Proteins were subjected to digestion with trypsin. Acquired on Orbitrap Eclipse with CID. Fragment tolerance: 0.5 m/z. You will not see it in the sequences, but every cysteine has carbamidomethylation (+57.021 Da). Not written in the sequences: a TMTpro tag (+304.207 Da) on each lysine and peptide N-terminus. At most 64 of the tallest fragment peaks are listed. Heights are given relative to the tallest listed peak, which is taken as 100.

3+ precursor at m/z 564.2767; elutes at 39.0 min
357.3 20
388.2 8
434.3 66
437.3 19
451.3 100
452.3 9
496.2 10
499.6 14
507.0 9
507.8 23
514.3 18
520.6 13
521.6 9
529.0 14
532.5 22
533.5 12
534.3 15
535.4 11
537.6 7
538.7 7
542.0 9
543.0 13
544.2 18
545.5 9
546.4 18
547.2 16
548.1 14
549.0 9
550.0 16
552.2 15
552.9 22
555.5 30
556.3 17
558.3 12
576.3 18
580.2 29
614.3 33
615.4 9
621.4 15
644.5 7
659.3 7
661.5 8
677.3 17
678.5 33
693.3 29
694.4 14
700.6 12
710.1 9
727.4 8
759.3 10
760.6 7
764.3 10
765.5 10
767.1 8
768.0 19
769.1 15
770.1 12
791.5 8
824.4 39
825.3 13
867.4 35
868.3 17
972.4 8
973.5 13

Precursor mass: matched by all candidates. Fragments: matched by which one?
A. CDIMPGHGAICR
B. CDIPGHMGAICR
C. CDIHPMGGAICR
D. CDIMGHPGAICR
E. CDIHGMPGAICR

Candidate A: CDIMPGHGAICR. Compare the matched b and y ions: 14 for A, 10 for B, 10 for C, 12 for D and 9 for E.

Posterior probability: 0.99
Peaks accounted for: y6^2+ at 357.3 | y8^2+ at 434.3 | a1 at 437.3 | a2 at 552.2 | y5 at 576.3 | b2 at 580.2 | y11^2+ at 614.3 | b3 at 693.3 | b3 isotope at 694.4 | b4 at 824.4 | b4 isotope at 825.3 | y8 at 867.4 | y8 isotope at 868.3